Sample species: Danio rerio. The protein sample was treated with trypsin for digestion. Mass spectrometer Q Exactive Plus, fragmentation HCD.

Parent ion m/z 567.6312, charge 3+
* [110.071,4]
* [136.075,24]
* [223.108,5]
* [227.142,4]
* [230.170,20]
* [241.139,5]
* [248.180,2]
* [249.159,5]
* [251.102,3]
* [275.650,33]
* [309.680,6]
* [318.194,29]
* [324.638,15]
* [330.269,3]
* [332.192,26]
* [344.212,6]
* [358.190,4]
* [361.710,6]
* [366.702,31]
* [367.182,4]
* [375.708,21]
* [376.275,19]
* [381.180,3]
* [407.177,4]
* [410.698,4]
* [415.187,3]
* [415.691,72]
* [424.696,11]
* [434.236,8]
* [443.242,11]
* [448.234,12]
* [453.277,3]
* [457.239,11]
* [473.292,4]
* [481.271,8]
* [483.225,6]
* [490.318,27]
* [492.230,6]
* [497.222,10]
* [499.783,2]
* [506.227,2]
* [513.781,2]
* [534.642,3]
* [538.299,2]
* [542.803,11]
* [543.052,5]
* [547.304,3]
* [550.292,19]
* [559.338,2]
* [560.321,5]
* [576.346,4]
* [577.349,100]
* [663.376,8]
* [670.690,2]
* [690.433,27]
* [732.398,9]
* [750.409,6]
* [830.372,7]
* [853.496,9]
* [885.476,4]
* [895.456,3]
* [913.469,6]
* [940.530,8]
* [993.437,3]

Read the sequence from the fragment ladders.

Precursor: m/z 567.6312; charge: 3+; neutral mass: 1699.872 Da.

y series, read from the C-terminus, beginning at water plus a proton (19.018):
y1 376.275: +357.257 = K(+229.16)
y2 490.318: +114.043 = N
y3 577.349: +87.031 = S
y4 690.433: +113.084 = L/I
y5 853.496: +163.063 = Y
y6 940.530: +87.034 = S
From the final y ion to the whole peptide (MH+): 760.35 = unidentified residues

We read the b series from the N-terminus, starting from a proton (1.007):
b1 344.212: +343.205 = N with the terminal +229.16
b2 481.271: +137.059 = H

Between the cleavages of b 481.271 and y 940.530, by the precursor mass: 280.09 = unidentified residues

Sequence with mass gaps: (tmt)-NH{280.09}SYLSNK(tmt). L is written for L/I.

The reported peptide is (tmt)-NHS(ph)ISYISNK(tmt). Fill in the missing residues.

Gap 280.09 -> S(ph)I (280.082)
Peptide mass: 1699.870 Da (calculated).

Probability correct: 99%
Interpreted peaks: y3+ (577.349); b5-H2O++ (415.691); b3-H3PO4++ (275.650); y2+ (490.318); y4+ (690.433); b4-H3PO4++ (332.192); immonium Y (136.075); b5-H3PO4++ (375.708); cleaved tag (230.170); b3-H3PO4+ (550.292); y1+ (376.275); b3++ (324.638); b5++ (424.696); b6-H3PO4++ (457.239); b6-H2O++ (497.222); y5+ (853.496); y6+ (940.530); b2+ (481.271); b4-H3PO4+ (663.376); b5-H2O+ (830.372); b5-H3PO4+ (750.409); b6-H3PO4+ (913.469); b1+ (344.212); SY-CO internal (223.108); y3-NH3+ (560.321); b2++ (241.139); immonium H (110.071); y2-NH3+ (473.292); b6-H2O+ (993.437); a2+ (453.277); b4++ (381.180); SY internal (251.102); y3-H2O+ (559.338); b6++ (506.227); b7-H3PO4++ (513.781)